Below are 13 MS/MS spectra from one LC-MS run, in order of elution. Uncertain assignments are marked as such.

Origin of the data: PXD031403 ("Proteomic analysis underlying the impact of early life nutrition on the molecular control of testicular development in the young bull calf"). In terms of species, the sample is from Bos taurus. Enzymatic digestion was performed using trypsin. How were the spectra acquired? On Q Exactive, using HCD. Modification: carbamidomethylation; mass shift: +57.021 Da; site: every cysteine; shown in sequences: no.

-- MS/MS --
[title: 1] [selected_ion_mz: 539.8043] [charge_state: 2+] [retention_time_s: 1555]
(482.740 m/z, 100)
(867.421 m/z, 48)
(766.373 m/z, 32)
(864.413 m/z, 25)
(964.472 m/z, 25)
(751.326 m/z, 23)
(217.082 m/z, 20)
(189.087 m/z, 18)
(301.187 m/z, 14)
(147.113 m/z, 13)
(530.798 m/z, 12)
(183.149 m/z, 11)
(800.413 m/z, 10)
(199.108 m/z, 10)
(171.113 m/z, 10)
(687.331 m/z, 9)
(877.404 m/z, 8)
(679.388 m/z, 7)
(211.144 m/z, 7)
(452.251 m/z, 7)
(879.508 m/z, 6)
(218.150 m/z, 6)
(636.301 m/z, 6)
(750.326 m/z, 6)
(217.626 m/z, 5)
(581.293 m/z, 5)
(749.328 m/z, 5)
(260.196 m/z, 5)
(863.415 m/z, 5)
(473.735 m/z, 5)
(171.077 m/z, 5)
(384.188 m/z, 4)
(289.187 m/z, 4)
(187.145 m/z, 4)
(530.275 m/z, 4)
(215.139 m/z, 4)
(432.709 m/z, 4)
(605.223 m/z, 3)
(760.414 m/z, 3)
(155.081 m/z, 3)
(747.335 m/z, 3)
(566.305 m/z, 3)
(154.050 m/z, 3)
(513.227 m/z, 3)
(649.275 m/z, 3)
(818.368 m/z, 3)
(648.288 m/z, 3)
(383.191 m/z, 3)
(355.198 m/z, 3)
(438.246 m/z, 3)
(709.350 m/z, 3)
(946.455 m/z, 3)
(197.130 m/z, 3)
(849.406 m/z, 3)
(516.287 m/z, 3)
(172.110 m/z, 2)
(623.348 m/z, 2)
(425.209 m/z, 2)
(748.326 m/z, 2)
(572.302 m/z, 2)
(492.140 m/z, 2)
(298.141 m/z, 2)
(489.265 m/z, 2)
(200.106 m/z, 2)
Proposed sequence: QASLLQHPGK
Chance of being right: 0.90
Marked peaks: 301.19 y3 | 147.11 y1 | 530.80 p-H2O 2+ | 679.39 y6 | 879.51 y8 | 760.41 b7-H2O | 566.31 y5 | 383.19 b4-NH3 | 438.25 y4 | 172.11 a2 | 623.35 b6-H2O | 200.11 b2
Likely interfering peptide: IPTGQEYAAK, 2+, precursor 539.28. Ions: 211.14 b2 | 218.15 y2 | 289.19 y3 | 452.25 y4 | 581.29 y5 | 709.35 y6 | 766.37 y7 | 867.42 y8 | 964.47 y9

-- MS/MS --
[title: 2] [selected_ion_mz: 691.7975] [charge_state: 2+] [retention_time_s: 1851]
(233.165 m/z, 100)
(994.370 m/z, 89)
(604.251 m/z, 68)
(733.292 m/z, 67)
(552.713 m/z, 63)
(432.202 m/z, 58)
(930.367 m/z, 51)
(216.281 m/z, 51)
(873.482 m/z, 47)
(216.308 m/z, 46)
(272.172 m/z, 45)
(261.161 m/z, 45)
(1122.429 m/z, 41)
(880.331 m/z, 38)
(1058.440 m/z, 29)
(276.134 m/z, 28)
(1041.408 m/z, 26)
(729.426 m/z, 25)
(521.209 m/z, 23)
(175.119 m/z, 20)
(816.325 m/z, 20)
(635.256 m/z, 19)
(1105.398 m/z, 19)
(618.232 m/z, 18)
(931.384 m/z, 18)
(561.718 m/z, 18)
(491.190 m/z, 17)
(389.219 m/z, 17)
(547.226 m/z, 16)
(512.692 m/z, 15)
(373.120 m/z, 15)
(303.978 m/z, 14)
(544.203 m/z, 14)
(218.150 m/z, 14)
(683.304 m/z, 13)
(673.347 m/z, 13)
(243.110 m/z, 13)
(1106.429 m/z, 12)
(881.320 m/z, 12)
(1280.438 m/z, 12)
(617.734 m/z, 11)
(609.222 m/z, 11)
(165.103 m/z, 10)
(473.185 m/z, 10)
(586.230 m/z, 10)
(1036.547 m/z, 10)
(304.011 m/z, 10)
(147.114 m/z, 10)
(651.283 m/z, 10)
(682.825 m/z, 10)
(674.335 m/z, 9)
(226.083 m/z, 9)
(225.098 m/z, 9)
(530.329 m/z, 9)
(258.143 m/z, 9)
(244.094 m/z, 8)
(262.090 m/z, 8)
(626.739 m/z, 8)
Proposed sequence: LFQNM(+15.99)EGDCPR
Chance of being right: 0.99
Marked peaks: 233.17 a2 | 994.37 y8 | 604.25 y5 | 733.29 y6 | 552.71 y9-H2O 2+ | 432.20 y3 | 930.37 y8-CH4SO | 272.17 y2 | 261.16 b2 | 1122.43 y9 | 880.33 y7 | 276.13 FQ internal | 175.12 y1 | 816.33 y7-CH4SO | 635.26 y10 2+ | 1105.40 y9-NH3 | 561.72 y9 2+ | 389.22 b3 | 547.23 y4 | 373.12 DCP internal | 243.11 QN internal | 626.74 y10-NH3 2+

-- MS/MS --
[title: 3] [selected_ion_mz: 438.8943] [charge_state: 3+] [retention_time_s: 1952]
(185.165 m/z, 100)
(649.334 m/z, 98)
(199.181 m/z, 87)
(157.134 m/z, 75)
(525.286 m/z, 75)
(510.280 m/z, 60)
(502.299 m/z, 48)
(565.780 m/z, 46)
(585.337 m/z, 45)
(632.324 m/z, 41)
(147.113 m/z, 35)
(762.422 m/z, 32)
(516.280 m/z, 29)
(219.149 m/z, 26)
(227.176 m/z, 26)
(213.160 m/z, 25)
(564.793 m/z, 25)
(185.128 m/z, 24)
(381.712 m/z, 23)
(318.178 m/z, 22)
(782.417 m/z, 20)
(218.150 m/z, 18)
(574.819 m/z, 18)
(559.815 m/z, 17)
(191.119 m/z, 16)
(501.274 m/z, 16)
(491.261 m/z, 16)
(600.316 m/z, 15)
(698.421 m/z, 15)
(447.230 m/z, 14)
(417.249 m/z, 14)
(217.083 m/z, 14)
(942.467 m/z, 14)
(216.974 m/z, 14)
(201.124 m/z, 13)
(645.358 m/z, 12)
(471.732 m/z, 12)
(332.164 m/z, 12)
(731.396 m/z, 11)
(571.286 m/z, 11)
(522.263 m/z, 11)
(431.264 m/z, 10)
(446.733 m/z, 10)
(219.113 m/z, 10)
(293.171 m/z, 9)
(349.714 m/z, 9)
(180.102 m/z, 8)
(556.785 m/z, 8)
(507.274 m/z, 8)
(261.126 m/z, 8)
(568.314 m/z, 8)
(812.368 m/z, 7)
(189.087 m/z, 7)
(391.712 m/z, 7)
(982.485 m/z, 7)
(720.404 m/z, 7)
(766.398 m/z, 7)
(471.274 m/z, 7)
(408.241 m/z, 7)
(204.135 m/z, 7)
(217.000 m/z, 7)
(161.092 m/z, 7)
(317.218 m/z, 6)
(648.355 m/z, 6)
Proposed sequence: AISGLEQDQPTR
Chance of being right: 0.85
Marked peaks: 157.13 a2 | 565.78 y10 2+ | 185.13 b2 | 501.27 y4 | 942.47 b9 | 522.26 y9 2+ | 556.79 y10-H2O 2+

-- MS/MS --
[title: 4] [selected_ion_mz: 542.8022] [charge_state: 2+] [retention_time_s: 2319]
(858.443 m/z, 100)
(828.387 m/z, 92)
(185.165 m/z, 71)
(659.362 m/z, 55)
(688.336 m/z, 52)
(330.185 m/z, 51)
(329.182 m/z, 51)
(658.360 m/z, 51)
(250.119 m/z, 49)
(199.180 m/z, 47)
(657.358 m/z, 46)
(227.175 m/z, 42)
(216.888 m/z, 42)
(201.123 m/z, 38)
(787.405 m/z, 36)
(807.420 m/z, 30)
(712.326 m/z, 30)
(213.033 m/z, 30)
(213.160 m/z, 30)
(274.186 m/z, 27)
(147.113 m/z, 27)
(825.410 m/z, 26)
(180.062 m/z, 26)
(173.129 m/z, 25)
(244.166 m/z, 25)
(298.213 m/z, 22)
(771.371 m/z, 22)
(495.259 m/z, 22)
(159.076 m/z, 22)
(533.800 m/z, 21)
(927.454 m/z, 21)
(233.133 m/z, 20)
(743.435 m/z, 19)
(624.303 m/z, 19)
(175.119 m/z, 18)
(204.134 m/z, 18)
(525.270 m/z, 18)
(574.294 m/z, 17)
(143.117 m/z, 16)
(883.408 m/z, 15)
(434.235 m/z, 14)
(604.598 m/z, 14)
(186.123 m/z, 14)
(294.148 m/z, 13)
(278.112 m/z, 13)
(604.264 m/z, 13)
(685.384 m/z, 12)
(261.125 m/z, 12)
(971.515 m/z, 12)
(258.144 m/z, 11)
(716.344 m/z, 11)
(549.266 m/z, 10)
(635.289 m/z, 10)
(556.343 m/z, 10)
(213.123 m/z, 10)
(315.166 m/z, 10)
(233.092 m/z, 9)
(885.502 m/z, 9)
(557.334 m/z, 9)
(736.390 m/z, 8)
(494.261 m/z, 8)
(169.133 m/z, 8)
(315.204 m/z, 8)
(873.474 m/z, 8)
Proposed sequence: QASLEAGIAPK
Chance of being right: 0.90
Marked peaks: 147.11 y1 | 244.17 y2 | 533.80 p-H2O 2+ | 685.38 y7 | 556.34 y6 | 885.50 y9 | 315.20 y3
Likely interfering peptide: SAVGFEYQGK, 2+, precursor 543.27. Ions: 159.08 b2 | 204.13 y2 | 258.14 b3 | 315.17 b4 | 495.26 y4 | 624.30 y5 | 771.37 y6 | 828.39 y7 | 927.45 y8

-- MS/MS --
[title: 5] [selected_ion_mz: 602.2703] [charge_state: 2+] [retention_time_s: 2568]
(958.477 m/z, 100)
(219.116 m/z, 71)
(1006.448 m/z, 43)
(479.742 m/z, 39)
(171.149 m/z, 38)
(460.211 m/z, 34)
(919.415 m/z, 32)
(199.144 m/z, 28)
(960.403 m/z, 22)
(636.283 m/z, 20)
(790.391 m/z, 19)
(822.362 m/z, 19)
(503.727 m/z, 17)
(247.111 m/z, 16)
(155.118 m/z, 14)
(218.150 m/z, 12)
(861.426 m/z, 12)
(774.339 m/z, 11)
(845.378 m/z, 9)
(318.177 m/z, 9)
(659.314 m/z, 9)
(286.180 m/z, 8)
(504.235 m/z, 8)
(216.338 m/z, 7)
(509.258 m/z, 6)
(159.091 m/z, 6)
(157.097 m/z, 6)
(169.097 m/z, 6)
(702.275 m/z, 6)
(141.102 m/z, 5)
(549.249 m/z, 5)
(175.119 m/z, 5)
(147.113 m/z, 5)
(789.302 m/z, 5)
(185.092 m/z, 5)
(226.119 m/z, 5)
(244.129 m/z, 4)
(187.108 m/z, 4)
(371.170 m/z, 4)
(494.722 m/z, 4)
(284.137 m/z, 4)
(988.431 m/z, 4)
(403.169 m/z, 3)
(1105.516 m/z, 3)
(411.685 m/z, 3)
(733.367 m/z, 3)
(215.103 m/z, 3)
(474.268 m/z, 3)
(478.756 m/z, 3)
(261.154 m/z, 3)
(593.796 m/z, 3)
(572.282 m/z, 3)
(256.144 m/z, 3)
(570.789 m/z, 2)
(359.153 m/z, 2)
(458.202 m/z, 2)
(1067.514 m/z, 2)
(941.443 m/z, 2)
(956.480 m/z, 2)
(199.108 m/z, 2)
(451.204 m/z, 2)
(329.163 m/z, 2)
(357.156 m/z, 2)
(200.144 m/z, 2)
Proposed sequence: SGVDADSSYFR
Chance of being right: 0.90
Marked peaks: 960.40 y8 | 774.34 y6 | 845.38 y7 | 659.31 y5 | 175.12 y1 | 226.12 b3-H2O | 244.13 b3 | 572.28 y4 | 359.15 b4
Likely interfering peptide: M(+15.99)VPAGMGAGLER, 2+, precursor 602.79. Ions: 247.11 b2 | 474.27 y4 | 733.37 y7 | 790.39 y8 | 861.43 y9 | 958.48 y10

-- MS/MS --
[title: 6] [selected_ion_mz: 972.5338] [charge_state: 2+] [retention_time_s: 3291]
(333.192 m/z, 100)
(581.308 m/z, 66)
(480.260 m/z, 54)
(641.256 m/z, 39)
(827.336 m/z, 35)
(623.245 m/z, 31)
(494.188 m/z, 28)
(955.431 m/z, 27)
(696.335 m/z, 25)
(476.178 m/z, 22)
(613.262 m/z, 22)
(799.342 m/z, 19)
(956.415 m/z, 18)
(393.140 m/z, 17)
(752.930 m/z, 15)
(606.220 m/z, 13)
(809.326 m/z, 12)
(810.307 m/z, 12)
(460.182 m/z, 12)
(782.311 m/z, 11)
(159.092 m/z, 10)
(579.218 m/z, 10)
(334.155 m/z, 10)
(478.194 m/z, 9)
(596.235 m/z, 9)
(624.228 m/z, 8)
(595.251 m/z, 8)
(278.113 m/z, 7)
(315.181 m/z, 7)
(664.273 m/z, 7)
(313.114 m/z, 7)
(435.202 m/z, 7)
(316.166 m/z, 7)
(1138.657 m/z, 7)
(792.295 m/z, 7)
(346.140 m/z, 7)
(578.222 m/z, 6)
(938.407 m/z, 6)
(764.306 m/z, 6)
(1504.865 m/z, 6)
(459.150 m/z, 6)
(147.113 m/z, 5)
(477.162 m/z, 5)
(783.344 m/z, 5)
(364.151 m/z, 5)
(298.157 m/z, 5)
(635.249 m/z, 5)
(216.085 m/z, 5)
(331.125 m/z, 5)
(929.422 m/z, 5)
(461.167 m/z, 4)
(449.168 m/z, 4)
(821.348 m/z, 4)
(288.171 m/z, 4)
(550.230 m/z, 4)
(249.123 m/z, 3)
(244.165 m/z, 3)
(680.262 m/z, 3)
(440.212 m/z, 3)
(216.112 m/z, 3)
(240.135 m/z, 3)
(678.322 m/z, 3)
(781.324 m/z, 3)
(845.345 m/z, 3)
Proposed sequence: AEPAAPPATPPAPAPPPAVPK
Chance of being right: 0.60
Marked peaks: 752.93 y16 2+ | 1138.66 y12 | 1504.87 y16 | 147.11 y1 | 244.17 y2 | 440.21 b5

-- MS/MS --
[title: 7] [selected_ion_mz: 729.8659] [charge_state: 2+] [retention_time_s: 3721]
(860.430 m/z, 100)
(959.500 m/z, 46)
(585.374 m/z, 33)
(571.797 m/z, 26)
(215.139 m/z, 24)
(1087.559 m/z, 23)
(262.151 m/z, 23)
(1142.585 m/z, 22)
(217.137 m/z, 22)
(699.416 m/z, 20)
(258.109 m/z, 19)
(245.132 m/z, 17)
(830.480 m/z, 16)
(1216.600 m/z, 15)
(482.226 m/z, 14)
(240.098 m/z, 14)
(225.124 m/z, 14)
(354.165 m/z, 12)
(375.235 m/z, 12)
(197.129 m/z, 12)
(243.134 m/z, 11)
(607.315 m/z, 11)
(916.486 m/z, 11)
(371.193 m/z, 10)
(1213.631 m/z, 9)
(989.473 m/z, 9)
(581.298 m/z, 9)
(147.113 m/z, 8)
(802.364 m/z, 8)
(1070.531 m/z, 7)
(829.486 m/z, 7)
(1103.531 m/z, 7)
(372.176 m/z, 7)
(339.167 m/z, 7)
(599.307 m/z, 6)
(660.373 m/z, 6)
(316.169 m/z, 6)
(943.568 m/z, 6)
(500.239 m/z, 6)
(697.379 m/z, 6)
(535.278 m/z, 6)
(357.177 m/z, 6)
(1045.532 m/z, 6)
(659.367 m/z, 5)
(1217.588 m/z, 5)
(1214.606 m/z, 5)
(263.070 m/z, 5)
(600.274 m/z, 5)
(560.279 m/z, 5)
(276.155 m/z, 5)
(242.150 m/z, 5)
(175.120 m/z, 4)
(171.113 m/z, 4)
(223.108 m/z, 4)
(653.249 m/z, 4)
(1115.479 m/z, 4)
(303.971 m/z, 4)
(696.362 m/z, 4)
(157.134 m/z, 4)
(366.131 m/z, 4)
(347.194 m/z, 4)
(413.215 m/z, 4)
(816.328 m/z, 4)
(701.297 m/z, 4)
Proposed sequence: VGEAIANENWDLK
Chance of being right: 0.70
Marked peaks: 989.47 y8 | 147.11 y1 | 339.17 b4-H2O | 357.18 b4

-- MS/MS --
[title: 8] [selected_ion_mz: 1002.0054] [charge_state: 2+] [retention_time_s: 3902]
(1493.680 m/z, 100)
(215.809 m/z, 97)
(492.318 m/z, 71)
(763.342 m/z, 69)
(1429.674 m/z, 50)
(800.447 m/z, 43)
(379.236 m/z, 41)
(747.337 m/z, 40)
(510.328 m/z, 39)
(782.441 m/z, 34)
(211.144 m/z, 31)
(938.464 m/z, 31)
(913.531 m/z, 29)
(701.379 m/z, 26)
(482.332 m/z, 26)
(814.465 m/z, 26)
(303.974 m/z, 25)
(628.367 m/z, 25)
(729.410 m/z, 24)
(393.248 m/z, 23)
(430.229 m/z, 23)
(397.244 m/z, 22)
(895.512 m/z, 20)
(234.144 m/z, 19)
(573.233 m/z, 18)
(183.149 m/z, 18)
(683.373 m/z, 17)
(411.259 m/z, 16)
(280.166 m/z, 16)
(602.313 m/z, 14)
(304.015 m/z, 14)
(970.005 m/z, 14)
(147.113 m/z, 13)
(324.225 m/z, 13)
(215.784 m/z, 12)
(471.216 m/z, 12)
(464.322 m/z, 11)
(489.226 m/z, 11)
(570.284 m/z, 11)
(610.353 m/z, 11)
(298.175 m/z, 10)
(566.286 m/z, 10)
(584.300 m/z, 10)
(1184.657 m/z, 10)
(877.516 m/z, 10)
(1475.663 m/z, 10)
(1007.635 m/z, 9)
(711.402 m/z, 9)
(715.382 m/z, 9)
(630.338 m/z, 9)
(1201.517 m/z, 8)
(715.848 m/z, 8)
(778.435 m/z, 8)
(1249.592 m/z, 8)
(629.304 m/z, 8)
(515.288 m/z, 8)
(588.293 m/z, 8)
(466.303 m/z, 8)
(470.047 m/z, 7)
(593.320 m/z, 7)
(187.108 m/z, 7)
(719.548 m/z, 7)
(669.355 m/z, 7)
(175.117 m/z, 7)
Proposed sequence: IPLSVPM(+15.99)TTNGLPESTDSK
Chance of being right: 0.90
Marked peaks: 1493.68 y14 | 492.32 b5-H2O | 763.34 y7 | 1429.67 y14-CH4SO | 747.34 y14 2+ | 510.33 b5 | 211.14 b2 | 482.33 a5 | 393.25 b4-H2O | 397.24 PLSV internal | 234.14 y2 | 183.15 a2 | 411.26 b4 | 280.17 PLS-H2O internal | 970.01 p-CH4SO 2+ | 147.11 y1 | 324.23 b3 | 298.18 PLS internal | 1475.66 y14-H2O | 1249.59 y12

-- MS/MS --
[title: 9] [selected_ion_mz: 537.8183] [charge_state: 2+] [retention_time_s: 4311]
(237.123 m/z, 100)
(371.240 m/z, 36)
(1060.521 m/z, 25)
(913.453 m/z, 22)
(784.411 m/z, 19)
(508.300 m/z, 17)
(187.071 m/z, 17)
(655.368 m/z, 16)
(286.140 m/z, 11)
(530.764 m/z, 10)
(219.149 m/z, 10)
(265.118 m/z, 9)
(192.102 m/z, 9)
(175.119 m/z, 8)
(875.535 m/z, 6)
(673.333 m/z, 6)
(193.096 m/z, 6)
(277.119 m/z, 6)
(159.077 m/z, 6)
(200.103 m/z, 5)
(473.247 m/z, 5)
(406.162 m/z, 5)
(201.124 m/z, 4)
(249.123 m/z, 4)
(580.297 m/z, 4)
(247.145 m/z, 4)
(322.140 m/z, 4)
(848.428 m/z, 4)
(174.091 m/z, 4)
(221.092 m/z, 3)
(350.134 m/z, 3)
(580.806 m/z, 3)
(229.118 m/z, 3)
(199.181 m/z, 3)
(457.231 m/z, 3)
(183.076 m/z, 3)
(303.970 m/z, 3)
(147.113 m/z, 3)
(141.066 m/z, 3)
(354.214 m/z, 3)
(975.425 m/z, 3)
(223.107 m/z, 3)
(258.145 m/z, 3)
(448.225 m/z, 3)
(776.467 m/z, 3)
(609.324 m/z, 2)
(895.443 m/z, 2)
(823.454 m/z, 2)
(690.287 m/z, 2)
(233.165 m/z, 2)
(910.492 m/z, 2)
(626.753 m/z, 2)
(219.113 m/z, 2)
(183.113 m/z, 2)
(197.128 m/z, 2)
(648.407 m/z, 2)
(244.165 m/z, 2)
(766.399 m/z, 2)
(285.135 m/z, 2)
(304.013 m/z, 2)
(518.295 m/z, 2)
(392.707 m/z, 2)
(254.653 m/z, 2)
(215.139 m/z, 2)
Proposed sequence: AQVQLQLFK
Chance of being right: 0.90
Marked peaks: 875.54 y7 | 200.10 b2 | 183.08 b2-NH3 | 147.11 y1 | 776.47 y6 | 648.41 y5 | 518.30 y4-NH3

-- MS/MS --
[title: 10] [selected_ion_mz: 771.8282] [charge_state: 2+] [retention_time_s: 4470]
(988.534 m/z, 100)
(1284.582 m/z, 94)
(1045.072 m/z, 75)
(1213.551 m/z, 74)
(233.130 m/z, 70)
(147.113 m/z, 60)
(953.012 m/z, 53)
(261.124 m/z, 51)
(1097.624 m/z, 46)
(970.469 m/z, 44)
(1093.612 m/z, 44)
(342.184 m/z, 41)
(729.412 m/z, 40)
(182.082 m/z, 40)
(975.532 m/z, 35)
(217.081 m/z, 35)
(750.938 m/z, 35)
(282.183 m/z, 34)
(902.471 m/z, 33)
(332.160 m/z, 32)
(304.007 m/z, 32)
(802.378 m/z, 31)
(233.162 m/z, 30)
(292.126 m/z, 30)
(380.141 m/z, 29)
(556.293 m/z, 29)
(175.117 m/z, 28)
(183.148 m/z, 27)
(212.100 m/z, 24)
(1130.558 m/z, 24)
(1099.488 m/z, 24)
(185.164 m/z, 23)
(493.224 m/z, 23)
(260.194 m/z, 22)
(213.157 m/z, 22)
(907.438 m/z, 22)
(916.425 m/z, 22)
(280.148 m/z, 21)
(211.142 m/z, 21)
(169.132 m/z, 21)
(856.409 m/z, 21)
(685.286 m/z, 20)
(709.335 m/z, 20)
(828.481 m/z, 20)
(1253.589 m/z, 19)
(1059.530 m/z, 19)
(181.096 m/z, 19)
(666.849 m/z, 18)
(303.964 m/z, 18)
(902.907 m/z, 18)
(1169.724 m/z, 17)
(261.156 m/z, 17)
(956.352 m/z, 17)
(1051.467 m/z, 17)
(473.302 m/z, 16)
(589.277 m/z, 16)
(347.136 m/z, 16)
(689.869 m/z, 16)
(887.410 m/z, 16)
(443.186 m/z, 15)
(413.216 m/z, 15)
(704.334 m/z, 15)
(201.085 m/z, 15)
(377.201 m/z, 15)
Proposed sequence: SEAPNWAAQDSGFY
Chance of being right: 0.60
Marked peaks: 182.08 y1 | 217.08 b2 | 685.29 b6

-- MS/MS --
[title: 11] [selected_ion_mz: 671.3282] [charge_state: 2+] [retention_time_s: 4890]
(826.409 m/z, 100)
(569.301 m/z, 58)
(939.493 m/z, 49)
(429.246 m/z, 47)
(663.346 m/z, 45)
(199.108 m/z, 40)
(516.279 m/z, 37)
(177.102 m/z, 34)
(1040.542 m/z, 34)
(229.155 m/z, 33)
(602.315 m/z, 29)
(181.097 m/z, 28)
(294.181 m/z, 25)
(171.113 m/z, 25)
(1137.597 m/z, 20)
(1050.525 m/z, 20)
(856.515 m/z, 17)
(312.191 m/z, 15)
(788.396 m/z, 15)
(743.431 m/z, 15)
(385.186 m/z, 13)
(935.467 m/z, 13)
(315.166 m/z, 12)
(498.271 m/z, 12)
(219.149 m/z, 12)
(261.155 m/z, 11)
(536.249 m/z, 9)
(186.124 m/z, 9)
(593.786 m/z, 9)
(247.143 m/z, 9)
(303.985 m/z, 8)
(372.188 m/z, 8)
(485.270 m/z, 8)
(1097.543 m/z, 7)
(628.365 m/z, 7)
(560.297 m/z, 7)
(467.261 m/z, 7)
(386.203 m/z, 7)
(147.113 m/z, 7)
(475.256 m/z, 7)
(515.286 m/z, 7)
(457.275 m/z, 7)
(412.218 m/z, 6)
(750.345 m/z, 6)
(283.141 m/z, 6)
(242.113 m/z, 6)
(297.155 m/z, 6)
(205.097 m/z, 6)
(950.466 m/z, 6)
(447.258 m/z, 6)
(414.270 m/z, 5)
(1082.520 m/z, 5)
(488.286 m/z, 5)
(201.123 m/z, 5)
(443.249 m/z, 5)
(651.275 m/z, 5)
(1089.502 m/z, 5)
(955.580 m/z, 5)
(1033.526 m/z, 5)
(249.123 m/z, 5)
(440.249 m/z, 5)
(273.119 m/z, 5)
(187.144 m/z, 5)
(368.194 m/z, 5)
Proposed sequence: TGTFFWPGSDVK
Chance of being right: 0.90
Marked peaks: 229.16 y2-NH3 | 602.32 y6 | 788.40 y7 | 935.47 y8 | 536.25 b5-H2O | 147.11 y1 | 242.11 b3-H2O
Likely interfering peptide: GFPTIYFSPANK, 2+, precursor 671.35. Ions: 205.10 b2 | 261.16 y2 | 429.25 y4 | 516.28 y5 | 663.35 y6 | 826.41 y7 | 939.49 y8 | 1040.54 y9 | 1137.60 y10

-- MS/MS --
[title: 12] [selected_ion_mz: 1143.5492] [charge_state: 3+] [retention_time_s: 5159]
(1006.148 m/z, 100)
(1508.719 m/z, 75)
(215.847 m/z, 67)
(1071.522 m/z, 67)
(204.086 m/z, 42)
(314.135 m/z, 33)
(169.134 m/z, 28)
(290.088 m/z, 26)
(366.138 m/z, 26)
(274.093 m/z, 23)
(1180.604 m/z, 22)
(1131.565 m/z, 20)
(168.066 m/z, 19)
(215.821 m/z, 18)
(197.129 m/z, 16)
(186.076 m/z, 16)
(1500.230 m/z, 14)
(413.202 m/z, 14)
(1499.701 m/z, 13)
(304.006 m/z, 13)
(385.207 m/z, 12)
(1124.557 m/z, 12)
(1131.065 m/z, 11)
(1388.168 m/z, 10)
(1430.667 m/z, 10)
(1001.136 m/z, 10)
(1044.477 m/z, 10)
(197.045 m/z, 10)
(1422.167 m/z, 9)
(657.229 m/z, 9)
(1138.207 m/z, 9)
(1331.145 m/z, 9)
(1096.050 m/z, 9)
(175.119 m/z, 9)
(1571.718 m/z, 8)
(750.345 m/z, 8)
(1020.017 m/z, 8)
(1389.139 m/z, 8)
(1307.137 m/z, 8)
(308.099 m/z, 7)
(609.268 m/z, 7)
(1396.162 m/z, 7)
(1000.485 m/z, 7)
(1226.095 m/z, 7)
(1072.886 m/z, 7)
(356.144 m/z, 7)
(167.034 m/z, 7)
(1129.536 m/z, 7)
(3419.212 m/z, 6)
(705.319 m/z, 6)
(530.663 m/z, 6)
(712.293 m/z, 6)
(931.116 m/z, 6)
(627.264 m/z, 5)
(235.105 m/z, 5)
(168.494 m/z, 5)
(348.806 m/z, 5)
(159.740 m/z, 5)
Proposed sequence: TDPVPEEGEDVAATIGATETLSEEEREELRR
Chance of being right: 0.60
Marked peaks: 1508.72 y27 2+ | 1071.52 y29 3+ | 314.14 b3 | 1180.60 y21 2+ | 1131.57 y20 2+ isotope | 413.20 b4 | 1499.70 y27-H2O 2+ | 385.21 a4 | 1131.07 y20 2+ | 1331.15 y24 2+ | 175.12 y1 | 356.14 PEE internal

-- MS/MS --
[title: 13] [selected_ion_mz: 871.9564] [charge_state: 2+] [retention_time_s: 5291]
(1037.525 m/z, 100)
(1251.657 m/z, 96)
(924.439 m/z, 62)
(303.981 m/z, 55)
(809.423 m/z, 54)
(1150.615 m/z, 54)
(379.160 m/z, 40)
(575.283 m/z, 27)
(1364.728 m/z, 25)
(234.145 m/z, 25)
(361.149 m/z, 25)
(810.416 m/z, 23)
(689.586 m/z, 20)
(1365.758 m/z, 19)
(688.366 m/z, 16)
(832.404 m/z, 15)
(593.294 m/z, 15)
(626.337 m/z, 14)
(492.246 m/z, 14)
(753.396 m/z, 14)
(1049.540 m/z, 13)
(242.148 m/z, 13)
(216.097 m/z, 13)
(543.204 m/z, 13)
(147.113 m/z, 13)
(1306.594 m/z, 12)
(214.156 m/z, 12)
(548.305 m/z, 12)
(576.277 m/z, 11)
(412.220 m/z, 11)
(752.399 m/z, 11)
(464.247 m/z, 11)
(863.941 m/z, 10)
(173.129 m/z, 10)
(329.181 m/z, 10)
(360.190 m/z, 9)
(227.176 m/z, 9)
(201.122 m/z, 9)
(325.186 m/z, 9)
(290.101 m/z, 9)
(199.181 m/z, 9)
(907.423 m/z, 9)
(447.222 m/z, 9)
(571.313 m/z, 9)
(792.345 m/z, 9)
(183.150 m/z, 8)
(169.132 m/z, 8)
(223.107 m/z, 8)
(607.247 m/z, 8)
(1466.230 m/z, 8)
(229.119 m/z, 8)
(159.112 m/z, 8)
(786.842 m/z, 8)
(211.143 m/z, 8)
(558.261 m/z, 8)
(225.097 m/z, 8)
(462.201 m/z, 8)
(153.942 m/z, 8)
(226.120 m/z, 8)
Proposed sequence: YSQLTILDGGFNSISK
Chance of being right: 0.99
Marked peaks: 1037.53 y10 | 1251.66 y12 | 924.44 y9 | 809.42 y8 | 1150.62 y11 | 379.16 b3 | 575.28 b5-H2O | 1364.73 y13 | 234.15 y2 | 361.15 b3-H2O | 688.37 b6-H2O | 593.29 b5 | 626.34 y12 2+ | 492.25 b4 | 242.15 QL internal | 216.10 SQ internal | 147.11 y1 | 214.16 QL-CO internal | 548.31 y5 | 576.28 b5-NH3 | 752.40 y7 | 464.25 a4 | 173.13 SI-CO internal | 329.18 SQL internal | 227.18 IL internal | 201.12 SI internal | 199.18 IL-CO internal | 907.42 y9-NH3 | 223.11 a2 | 229.12 LD internal